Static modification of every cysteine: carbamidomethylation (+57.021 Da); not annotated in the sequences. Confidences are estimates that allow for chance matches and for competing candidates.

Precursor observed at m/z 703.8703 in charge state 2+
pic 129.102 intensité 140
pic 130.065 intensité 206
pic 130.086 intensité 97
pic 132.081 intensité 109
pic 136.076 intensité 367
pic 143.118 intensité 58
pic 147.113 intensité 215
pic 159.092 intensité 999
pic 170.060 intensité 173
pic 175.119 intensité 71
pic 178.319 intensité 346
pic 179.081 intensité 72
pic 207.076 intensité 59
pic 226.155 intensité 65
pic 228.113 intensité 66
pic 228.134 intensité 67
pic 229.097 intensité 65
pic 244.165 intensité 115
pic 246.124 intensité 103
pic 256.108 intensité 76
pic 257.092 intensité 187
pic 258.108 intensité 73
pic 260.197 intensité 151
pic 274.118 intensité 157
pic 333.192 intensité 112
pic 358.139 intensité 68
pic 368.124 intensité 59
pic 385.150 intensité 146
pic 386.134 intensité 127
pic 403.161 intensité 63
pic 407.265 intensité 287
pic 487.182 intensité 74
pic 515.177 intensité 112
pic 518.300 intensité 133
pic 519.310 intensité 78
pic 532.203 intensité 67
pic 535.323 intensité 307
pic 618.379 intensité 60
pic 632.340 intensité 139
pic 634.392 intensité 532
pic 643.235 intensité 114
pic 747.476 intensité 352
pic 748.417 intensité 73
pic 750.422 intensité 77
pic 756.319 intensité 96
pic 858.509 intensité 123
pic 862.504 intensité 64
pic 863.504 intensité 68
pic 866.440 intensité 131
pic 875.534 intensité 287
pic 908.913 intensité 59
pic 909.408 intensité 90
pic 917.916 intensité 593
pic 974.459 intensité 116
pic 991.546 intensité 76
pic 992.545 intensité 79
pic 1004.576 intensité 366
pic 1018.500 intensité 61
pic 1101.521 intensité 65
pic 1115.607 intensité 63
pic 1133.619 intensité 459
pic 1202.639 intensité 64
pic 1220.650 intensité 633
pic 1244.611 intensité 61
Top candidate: WSEEQLVQFLK
Chance of being right: 0.75
Close rivals: WSEEQIVQFLK (0.25)
The I/L forms fit the peaks equally well.
Precursor neutral mass: 1405.726 Da
Labelled peaks under the best match: imm(W) = 159.092, y10 = 1220.650, y5 = 634.392, y9 = 1133.619, y8 = 1004.576, y6 = 747.476, y4 = 535.323, y7 = 875.534, y3 = 407.265, y1 = 147.113, b2 = 274.118, y2 = 260.197, b3-H2O = 385.150, y1-H2O = 129.102, y4-NH3 = 518.300, y7-NH3 = 858.509, b5-NH3 = 643.235, a2 = 246.124, y1-NH3 = 130.086, b6-NH3 = 756.319, b2-H2O = 256.108, int(EQ) = 258.108, int(VQ) = 228.134, b4 = 532.203, y10-H2O = 1202.639, y9-H2O = 1115.607, b3 = 403.161

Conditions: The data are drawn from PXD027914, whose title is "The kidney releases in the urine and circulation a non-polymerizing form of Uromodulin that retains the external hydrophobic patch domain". Recorded for this sample: organism: Homo sapiens; method: Orbitrap Fusion Lumos, trypsin digest, EThcD. The sample was digested using trypsin. Fragmentation used: HCD.